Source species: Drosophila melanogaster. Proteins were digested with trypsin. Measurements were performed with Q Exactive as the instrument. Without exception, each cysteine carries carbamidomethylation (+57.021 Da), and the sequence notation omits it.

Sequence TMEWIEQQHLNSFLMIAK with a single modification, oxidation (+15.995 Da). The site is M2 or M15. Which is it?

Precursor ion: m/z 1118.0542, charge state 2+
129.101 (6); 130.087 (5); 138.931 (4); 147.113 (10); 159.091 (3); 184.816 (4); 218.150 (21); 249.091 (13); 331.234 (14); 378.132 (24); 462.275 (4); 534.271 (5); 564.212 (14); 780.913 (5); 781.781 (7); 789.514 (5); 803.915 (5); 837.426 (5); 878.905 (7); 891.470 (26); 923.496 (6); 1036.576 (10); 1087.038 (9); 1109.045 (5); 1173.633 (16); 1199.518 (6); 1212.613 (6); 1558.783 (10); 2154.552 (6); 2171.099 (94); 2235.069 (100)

M2 is the modified position, so the peptide reads TM(+15.99)EWIEQQHLNSFLMIAK. b3 at 378.132, b4 at 564.212 and y10 at 1173.633: consistent with M2, not with M15.

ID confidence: very high
Fragment matches:
- 129.101: y1-H2O
- 130.087: y1-NH3
- 147.113: y1
- 159.091: imm W
- 218.150: y2
- 249.091: b2
- 331.234: y3
- 378.132: b3
- 462.275: y4
- 564.212: b4
- 878.905: b14-NH3^2+
- 923.496: y8
- 1036.576: y9
- 1109.045: parent-H2O^2+
- 1173.633: y10
- 1199.518: b9
- 1558.783: y13